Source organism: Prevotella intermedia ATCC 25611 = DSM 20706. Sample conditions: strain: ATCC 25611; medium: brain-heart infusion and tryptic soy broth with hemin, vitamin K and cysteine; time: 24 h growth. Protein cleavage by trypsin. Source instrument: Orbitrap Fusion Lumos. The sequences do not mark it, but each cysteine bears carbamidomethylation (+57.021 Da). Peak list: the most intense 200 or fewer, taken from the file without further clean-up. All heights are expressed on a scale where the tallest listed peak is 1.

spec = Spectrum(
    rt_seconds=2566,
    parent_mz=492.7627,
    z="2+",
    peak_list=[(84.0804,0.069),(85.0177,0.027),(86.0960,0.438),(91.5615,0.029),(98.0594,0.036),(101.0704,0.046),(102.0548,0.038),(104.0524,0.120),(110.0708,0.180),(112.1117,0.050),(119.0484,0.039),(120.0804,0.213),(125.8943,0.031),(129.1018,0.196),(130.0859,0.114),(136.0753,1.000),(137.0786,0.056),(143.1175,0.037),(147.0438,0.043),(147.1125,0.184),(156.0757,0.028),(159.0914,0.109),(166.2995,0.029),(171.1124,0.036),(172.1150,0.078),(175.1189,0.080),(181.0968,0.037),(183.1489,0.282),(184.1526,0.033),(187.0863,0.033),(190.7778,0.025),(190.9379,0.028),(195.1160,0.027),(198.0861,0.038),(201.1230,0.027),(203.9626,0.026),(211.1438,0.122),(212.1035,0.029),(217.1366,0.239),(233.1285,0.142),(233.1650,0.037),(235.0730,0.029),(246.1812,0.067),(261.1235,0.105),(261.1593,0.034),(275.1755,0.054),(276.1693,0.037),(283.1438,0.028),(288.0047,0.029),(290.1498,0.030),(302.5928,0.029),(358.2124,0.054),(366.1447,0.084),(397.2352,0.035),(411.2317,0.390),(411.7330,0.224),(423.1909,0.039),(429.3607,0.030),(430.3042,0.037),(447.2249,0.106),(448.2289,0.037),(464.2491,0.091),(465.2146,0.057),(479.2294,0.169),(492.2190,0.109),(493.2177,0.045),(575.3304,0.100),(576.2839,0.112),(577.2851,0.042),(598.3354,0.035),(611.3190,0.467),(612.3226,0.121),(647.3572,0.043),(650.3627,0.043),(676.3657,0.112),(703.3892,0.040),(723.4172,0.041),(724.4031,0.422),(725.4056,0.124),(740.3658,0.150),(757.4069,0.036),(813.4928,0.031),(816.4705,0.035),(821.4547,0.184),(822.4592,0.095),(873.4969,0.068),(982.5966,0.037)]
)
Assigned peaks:
mz,ion
136.08,imm. Y
611.32,y4+
86.10,imm. L/I
724.40,y5+
411.23,y6++
183.15,int(PL-CO)
411.73,y6++ isotope
120.08,imm. F
129.10,y1-H2O+
147.11,y1+
821.45,y6+
479.23,int(LFW[Dioxidation])
233.13,a2+
725.41,y5+ isotope
211.14,int(PL)
612.32,y4+ isotope
130.09,y1-NH3+
576.28,int(PLFW[Dioxidation])
159.09,imm. W
447.22,y3-NH3+
261.12,b2+
822.46,y6+ isotope
464.25,y3+
366.14,int(FW[Dioxidation])
84.08,imm. K-NH3
246.18,y2+
465.21,int(FW[Dioxidation]V)
137.08,imm. Y isotope
358.21,int(PLF)
577.29,int(PLFW[Dioxidation]) isotope
233.17,int(LF-CO)
448.23,y3-NH3+ isotope
261.16,int(LF)
184.15,int(PL-CO) isotope
Sequence: YPLFW[Dioxidation]VK
P(correct): 90%
PTMs: dioxidation on W5
Molecular formula: C51H69N9O11
Monoisotopic mass: 983.5117 Da
Mass error: -0.8 ppm
Share of listed intensity explained: 69%
Bonds covered: 6 of 6
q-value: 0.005
Neutral mass: 983.511 Da
Order not shown by the fragments: none